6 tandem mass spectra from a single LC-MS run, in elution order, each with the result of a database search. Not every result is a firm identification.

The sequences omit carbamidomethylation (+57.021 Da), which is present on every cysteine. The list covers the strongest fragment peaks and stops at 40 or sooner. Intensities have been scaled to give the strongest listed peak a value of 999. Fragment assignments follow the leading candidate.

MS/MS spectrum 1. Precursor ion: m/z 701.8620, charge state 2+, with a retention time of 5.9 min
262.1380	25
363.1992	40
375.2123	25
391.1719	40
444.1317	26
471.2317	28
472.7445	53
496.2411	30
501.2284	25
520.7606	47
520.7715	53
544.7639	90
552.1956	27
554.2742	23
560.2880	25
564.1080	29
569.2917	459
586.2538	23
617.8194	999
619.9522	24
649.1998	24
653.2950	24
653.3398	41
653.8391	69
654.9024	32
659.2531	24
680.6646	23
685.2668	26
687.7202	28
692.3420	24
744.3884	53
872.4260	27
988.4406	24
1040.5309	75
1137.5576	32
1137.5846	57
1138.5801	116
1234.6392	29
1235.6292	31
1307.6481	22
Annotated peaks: 262.14 = y2 | 744.39 = y6 | 872.43 = y8 | 1040.53 = y10 | 520.77 = y10^2 | 1137.58 = y11 | 569.29 = y11^2 | 1234.64 = y12 | 617.82 = y12^2 | 653.34 = y13^2 | 363.20 = b4 | 501.23 = y4-H2O | 560.29 = y11-H2O^2
Best match: PAPPPAGAKPQEDK
Probability correct: 90%
Matched intensity: 66%
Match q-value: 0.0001
Precursor neutral mass: 1401.709 Da

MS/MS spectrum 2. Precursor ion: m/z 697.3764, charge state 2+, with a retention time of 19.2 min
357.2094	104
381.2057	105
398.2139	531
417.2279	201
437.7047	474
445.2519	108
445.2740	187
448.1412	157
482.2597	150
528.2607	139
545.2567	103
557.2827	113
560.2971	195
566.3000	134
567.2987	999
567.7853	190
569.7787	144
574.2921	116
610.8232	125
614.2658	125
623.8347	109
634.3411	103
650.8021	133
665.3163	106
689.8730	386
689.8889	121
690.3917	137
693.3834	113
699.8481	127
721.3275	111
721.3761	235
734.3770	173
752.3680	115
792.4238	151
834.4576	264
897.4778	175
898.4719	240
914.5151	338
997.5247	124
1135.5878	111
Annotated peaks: 445.27 = y4 | 560.30 = y5 | 897.48 = y8 | 567.30 = y10^2 | 623.83 = y11^2 | 398.21 = b3 | 721.38 = b6 | 834.46 = b7 | 567.79 = b10^2 | 357.21 = y3-NH3 | 566.30 = b5-H2O | 693.38 = a6
Best match: FIHVSHLN[Deamidated]ANIK
Probability correct: 98%
Matched intensity: 42%
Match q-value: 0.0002
Precursor neutral mass: 1392.738 Da

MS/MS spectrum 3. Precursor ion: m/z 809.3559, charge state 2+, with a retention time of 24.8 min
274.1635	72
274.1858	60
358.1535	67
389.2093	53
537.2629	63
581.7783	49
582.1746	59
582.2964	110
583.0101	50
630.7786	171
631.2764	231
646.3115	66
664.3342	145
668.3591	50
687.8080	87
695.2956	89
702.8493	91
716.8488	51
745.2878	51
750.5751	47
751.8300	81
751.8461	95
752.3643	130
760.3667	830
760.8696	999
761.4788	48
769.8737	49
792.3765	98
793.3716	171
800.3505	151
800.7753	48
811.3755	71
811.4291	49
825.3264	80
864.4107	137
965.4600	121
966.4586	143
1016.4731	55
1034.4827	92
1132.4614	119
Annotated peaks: 274.19 = y2 | 389.21 = y3 | 664.33 = y5 | 793.37 = y6 | 864.41 = y7 | 965.46 = y8 | 1132.46 = y9 | 630.78 = y10^2 | 695.30 = y11^2 | 751.85 = y12^2 | 358.15 = b3 | 825.33 = b7 | 1034.48 = y9-H3PO4 | 646.31 = y11-H3PO4^2 | 702.85 = y12-H3PO4^2 | 760.37 = precursor-H3PO4^2 | 800.35 = precursor-H2O^2 | 631.28 = y10^2+i | 760.87 = precursor-H3PO4^2+i | 966.46 = y8+i
Best match: DLEKS[Phospho]TAEFQDVR
Probability correct: 98%
Matched intensity: 75%
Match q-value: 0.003
Precursor neutral mass: 1616.697 Da

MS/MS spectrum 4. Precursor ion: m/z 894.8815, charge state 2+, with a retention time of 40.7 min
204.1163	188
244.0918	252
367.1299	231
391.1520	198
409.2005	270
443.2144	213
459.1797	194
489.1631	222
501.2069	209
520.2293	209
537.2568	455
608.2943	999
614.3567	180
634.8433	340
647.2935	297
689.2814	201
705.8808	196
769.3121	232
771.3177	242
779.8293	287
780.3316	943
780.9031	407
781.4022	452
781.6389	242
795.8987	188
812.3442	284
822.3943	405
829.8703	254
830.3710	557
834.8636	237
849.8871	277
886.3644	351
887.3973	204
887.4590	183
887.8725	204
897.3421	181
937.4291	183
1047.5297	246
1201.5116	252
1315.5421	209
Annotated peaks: 409.20 = y3 | 537.26 = y4 | 608.29 = y5 | 822.39 = y7 | 937.43 = y8 | 1201.51 = y10 | 1315.54 = y11 | 779.83 = y13^2 | 689.28 = b6 | 520.23 = y4-NH3 | 771.32 = y13-NH3^2 | 886.36 = precursor-NH3^2 | 391.15 = int. QDF | 459.18 = int. N[Deamidated]QNT
Best match: MVN[Deamidated]QNTYDDVAQDFK
Probability correct: 65%
Runners-up: MVNQ[Deamidated]NTYDDVAQDFK, 25%; MVNQN[Deamidated]TYDDVAQDFK, 5%
The doubt is over which residue is modified.
Precursor neutral mass: 1787.748 Da

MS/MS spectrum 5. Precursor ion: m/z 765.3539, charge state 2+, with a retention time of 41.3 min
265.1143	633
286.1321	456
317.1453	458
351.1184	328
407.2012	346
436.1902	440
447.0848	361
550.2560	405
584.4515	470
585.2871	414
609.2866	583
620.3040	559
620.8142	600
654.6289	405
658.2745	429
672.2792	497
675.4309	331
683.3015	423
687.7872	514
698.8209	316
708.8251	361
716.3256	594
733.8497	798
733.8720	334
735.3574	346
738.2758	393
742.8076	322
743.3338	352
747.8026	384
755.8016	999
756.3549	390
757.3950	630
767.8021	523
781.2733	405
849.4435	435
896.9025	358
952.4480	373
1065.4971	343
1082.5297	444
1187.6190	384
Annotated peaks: nothing assigned
Best match: unidentified
Precursor neutral mass: 1528.693 Da

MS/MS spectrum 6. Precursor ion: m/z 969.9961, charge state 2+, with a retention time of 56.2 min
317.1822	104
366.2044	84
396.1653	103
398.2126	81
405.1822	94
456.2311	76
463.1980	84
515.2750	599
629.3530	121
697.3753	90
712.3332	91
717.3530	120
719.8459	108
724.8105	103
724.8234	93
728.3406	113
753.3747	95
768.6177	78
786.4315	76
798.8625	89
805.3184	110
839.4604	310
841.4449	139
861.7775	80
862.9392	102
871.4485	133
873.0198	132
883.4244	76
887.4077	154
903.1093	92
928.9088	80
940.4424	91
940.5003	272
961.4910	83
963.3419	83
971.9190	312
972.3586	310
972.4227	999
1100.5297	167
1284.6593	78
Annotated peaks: nothing assigned
Best match: unknown
Precursor neutral mass: 1937.978 Da

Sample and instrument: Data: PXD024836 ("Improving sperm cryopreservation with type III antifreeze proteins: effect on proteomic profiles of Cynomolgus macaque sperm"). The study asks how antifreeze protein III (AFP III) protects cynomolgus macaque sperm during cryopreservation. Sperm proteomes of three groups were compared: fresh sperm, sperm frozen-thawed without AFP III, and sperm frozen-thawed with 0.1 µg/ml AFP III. Conditions of this sample: organism: Macaca fascicularis; material: sperm. The proteins had been digested by trypsin. Mass spectrometer used: timsTOF Pro.